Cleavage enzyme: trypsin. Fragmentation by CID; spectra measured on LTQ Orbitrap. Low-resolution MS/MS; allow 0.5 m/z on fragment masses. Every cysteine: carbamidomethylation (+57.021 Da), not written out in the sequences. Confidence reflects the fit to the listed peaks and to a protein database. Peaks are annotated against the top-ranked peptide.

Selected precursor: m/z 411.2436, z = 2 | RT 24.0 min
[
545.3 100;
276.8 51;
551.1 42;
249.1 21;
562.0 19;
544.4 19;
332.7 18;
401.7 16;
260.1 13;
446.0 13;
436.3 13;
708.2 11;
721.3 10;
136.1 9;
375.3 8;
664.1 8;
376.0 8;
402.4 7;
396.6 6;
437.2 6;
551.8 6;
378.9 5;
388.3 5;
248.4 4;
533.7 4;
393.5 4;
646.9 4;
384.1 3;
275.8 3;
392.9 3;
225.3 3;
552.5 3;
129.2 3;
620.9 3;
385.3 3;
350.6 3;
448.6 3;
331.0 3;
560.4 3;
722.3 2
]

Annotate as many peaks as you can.
136.1 → imm. Y
249.1 → a2
260.1 → y2
276.8 → b2
376.0 → b3
446.0 → y4
545.3 → y5
562.0 → b5
708.2 → y6

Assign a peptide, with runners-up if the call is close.
LYVADLK
Estimated confidence: very high, 99%
Not ruled out: none

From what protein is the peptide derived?
Argininosuccinate synthase (argG, A0A2T5IMJ8), residues 64 to 70.